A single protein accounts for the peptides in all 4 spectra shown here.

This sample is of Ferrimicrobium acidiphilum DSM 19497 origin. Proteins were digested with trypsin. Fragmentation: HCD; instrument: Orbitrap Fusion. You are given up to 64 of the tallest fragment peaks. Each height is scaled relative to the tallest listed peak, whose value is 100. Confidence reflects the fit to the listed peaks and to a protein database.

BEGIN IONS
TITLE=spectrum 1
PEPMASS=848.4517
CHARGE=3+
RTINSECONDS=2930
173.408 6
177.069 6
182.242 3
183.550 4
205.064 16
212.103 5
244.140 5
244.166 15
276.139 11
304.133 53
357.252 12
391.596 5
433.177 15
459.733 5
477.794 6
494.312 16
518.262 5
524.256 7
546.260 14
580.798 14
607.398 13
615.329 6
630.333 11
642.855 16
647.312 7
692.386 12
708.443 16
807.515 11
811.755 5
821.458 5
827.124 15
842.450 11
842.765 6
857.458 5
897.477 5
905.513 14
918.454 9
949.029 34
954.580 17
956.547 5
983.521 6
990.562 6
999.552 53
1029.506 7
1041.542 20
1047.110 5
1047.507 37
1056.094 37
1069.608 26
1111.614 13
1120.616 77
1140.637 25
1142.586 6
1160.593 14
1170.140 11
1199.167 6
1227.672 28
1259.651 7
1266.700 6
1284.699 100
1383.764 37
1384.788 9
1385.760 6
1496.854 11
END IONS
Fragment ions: 177.069 [a2+]; 205.064 [b2+]; 244.166 [y2+]; 276.139 [a3+]; 304.133 [b3+]; 357.252 [y3+]; 433.177 [b4+]; 477.794 [y8++]; 494.312 [y4+]; 546.260 [b5+]; 607.398 [y5+]; 642.855 [y12++]; 647.312 [b6+]; 692.386 [y13++]; 708.443 [y6+]; 807.515 [y7+]; 827.124 [prec-CH4SO+++]; 842.450 [prec-H2O+++]; 905.513 [y17++]; 918.454 [b9+]; 949.029 [y18++]; 954.580 [y8+]; 999.552 [y19++]; 1029.506 [b10-H2O+]; 1047.507 [b10+]; 1056.094 [y20++]; 1069.608 [y9+]; 1111.614 [y21-H2O++]; 1120.616 [y21++]; 1140.637 [y10+]; 1142.586 [b11-H2O+]; 1160.593 [b11+]; 1170.140 [y22++]; 1227.672 [y11+]; 1259.651 [b12+]; 1266.700 [y12-H2O+]; 1284.699 [y12+]; 1383.764 [y13+]; 1496.854 [y14+]
Proposed peptides:
* M[Oxidation]GVELTSLAELVGSADFVTIHLPK [confident]

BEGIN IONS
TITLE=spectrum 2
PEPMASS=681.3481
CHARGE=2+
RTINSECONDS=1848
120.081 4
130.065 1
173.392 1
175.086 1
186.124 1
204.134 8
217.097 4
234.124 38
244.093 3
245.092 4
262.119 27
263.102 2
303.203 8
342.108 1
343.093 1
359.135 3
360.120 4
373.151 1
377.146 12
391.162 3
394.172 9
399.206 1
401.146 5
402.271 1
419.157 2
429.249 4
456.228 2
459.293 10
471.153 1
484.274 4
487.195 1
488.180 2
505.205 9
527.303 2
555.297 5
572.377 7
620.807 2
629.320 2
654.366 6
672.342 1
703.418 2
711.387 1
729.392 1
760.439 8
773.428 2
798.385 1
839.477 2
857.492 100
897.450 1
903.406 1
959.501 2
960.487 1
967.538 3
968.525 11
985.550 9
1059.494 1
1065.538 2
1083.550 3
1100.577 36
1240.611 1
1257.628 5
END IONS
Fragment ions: 120.081 [imm(F)]; 186.124 [y2-H2O+]; 204.134 [y2+]; 234.124 [a2+]; 244.093 [internal DQ]; 245.092 [b2-NH3+]; 262.119 [b2+]; 263.102 [internal FD]; 303.203 [y3+]; 359.135 [b3-H2O+]; 360.120 [b3-NH3+]; 377.146 [b3+]; 391.162 [internal FDQ]; 399.206 [internal PGMI]; 402.271 [y4+]; 429.249 [y9++]; 456.228 [internal PGMIG]; 459.293 [y5+]; 487.195 [b4-H2O+]; 488.180 [b4-NH3+]; 505.205 [b4+]; 555.297 [internal PGMIGV]; 572.377 [y6+]; 672.342 [prec-H2O++]; 703.418 [y7+]; 760.439 [y8+]; 857.492 [y9+]; 903.406 [b8+]; 968.525 [y10-NH3+]; 985.550 [y10+]; 1059.494 [b10+]; 1083.550 [y11-NH3+]; 1100.577 [y11+]
Proposed peptides:
* NFDQPGMIGVVGK [confident]

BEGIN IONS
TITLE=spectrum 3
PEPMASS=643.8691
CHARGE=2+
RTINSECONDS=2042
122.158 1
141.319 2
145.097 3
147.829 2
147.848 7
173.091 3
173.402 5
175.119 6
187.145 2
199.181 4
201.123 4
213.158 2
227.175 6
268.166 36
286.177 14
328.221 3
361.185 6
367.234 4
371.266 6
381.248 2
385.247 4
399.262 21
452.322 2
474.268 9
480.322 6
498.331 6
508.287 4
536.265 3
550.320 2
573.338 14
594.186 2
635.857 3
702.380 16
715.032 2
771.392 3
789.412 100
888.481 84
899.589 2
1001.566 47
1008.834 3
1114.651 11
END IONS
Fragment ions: 145.097 [a2+]; 173.091 [b2+]; 175.119 [y1+]; 199.181 [internal IL-CO]; 227.175 [internal IL]; 268.166 [b3-H2O+]; 286.177 [b3+]; 361.185 [y3+]; 371.266 [a4+]; 381.248 [b4-H2O+]; 399.262 [b4+]; 474.268 [y4+]; 480.322 [b5-H2O+]; 498.331 [b5+]; 573.338 [y5+]; 702.380 [y6+]; 789.412 [y7+]; 888.481 [y8+]; 1001.566 [y9+]; 1114.651 [y10+]
Proposed peptides:
* ATILVSEVIADR [confident]

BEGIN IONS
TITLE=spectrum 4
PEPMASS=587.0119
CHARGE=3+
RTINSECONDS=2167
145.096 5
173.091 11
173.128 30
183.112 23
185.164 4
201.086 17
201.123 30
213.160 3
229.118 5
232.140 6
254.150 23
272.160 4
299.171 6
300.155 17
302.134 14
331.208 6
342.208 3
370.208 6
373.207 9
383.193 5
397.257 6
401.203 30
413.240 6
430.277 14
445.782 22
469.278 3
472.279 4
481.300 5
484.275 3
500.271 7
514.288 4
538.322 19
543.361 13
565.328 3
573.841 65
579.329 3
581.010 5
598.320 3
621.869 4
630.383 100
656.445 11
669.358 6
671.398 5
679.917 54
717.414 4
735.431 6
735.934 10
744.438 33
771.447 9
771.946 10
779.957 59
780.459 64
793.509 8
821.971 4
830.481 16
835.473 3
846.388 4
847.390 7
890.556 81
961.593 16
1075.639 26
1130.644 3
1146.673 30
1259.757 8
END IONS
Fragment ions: 145.096 [internal TA-CO]; 173.091 [internal TA]; 173.128 [a2+]; 183.112 [b2-H2O+]; 185.164 [internal VI-CO]; 201.086 [internal AE]; 201.123 [b2+]; 213.160 [internal VI]; 229.118 [internal EV]; 232.140 [y2+]; 254.150 [b3-H2O+]; 272.160 [b3+]; 299.171 [internal IAN]; 300.155 [internal AEV]; 302.134 [internal TAE]; 331.208 [y3+]; 370.208 [internal IANA]; 373.207 [a4+]; 383.193 [b4-H2O+]; 397.257 [y7++]; 401.203 [b4+]; 413.240 [internal AEVI]; 430.277 [y4+]; 445.782 [y8++]; 472.279 [a5+]; 481.300 [y9++]; 500.271 [b5+]; 538.322 [y10++]; 543.361 [y5+]; 565.328 [y11-NH3++]; 573.841 [y11++]; 581.010 [prec-H2O+++]; 621.869 [y12-NH3++]; 630.383 [y12++]; 656.445 [y6+]; 671.398 [y13-NH3++]; 679.917 [y13++]; 735.431 [y14-H2O++]; 735.934 [y14-H2O++ isotope]; 744.438 [y14++]; 771.447 [y15-NH3++]; 771.946 [y15-NH3++ isotope]; 779.957 [y15++]; 780.459 [y15++ isotope]; 793.509 [y7+]; 821.971 [y16-NH3++]; 830.481 [y16++]; 890.556 [y8+]; 961.593 [y9+]; 1075.639 [y10+]; 1146.673 [y11+]; 1259.757 [y12+]
Proposed peptides:
* VTAEVIANAPHLIVVGR [confident]

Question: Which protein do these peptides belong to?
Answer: D-3-phosphoglycerate dehydrogenase (serA, A0A0D8FW32).

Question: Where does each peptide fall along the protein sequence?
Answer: ATILVSEVIADR (2-13), VTAEVIANAPHLIVVGR (54-70), MGVELTSLAELVGSADFVTIHLPK (181-204), NFDQPGMIGVVGK (455-467).

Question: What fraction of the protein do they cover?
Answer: Coverage: 66 of 527 residues, 13%.